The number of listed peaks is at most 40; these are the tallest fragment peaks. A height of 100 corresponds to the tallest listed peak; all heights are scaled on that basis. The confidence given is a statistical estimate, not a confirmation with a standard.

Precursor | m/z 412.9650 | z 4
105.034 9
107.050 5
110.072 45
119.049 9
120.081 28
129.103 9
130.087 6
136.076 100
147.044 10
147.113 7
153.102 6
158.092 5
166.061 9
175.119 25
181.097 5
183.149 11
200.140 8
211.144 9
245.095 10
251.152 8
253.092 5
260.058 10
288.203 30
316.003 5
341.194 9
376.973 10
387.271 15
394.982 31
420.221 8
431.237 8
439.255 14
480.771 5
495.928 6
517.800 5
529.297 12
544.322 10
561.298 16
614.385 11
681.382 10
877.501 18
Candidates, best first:
* YNIHPM[+15.9949]PVHLQQR: 99%
Modified residues: oxidation on M6 | Chemical formula: C73H113N23O19S | Calculated monoisotopic mass: 1647.8304 Da | Precursor error: +0.3 ppm | Explained intensity: 54% | Backbone bonds with an ion: 8 of 12 | Source protein: GDH/6PGL endoplasmic bifunctional protein (H6PD, O95479) | Location: 649-661 | Neutral mass: 1647.831 Da | Residues whose order the peaks leave open: N2-I3, P5-M6, P7-V8
Interpreted peaks: 110.072 imm. H; 136.076 imm. Y; 158.092 y1-17; 175.119 y1; 245.095 internal PM[+15.9949]; 251.152 internal IH; 341.194 y5^2+; 420.221 y10^3+; 431.237 y3; 439.255 y7^2+; 495.928 y12^3+; 529.297 y9-64^2+; 544.322 y4; 561.298 y9^2+; 681.382 y5; 877.501 y7

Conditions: The sample was prepared from Homo sapiens. Conditions of this sample: method: Q Exactive, LC-MS/MS. Fragmentation | HCD.